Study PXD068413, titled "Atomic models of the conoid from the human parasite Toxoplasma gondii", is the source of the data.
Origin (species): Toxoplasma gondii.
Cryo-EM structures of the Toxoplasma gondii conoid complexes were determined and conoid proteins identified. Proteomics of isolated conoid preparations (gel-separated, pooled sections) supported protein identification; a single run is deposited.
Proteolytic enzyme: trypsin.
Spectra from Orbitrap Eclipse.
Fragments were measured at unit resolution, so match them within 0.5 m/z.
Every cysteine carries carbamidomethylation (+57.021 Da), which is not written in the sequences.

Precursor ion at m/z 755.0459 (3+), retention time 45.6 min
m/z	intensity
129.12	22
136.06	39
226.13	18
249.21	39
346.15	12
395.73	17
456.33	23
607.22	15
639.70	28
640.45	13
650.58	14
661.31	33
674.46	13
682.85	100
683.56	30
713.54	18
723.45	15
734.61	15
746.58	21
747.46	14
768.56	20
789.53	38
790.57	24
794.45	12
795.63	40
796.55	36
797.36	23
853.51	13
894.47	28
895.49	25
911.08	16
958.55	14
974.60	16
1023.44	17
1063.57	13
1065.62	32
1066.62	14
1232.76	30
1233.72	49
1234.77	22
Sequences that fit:
  AFPKDDPSKPPHLTAFM[Oxidation]GYK: probable, 90%
Monoisotopic mass: 2262.1143 Da
Error: +0.7 ppm
Explained intensity: 26%
Cleavages seen: 5 of 19
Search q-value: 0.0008
Protein: Ribosomal protein RPL3 (RPL3, A0A125YQV2)
Location: 31-50
Organism: Toxoplasma gondii
Measured neutral mass: 2262.116 Da
Residues whose order the peaks leave open: A1-F2, K4-D6, P7-K9, P10-A15, F16-K20
Marked peaks: 129.12 is y1-H2O | 136.06 is imm. Y | 639.70 is y11++ | 661.31 is y5 | 674.46 is b6 | 795.63 is y14++ | 958.55 is a9 | 974.60 is y17++ | 1023.44 is y18++ | 1065.62 is b10-H2O or y9-H2O